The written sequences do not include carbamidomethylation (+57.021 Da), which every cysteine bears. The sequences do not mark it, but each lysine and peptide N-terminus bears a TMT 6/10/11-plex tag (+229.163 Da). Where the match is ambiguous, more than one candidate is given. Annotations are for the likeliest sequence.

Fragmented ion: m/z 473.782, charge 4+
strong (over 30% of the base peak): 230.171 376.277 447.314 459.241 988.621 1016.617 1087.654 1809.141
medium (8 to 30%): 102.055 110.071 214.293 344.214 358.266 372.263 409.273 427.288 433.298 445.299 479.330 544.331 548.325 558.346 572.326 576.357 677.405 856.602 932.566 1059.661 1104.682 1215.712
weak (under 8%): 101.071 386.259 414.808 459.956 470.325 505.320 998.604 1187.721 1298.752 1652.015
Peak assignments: y1+ +K = 376.277; y2+ +A = 447.314; y3+ +E = 576.357; y4+ +T = 677.405; b1+ +N = 344.214; b2+ +D = 459.241; b3+ +I = 572.326; b5+ +SK = 1016.617; b6+ +A = 1087.654; b6++ = 544.331; b7+ +Q = 1215.712; y1-H2O+ = 358.266; y3-H2O+ = 558.346; b5-H2O+ = 998.604; b8-H2O+ = 1298.752; a5+ = 988.621; a6+ = 1059.661; a7+ = 1187.721; int(SK-H2O) = 427.288; int(SK) = 445.299; imm Q = 101.071; imm E = 102.055; intact tag = 230.171
Top candidate: NDISKAQTEAK
Assignment confidence: 0.99
Could also be: none found
Mods: only the fixed ones
Theoretical neutral mass: 1891.0983 Da
Bond coverage: 9 of 10
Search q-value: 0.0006
Protein: Structural maintenance of chromosomes protein 2 (SMC2, O95347)
Residues: 407-417
Taxon: Homo sapiens
Residues the ladder does not order: S4-K5

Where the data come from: Origin (species): Homo sapiens. The sample: strain: iPSC line with NKX2-1 GFP and SFTPC tdTomato reporters; material: iPSC-derived alveolar epithelial type 2 cells; genotype: doxycycline-inducible KRAS G12D in AAVS1; extract: whole proteome; tmt mix: doxycycline vs vehicle. Proteins were proteolysed with trypsin. Acquisition instrument: Q Exactive HF-X. Charge deconvolution was applied to those fragments whose charge was readable.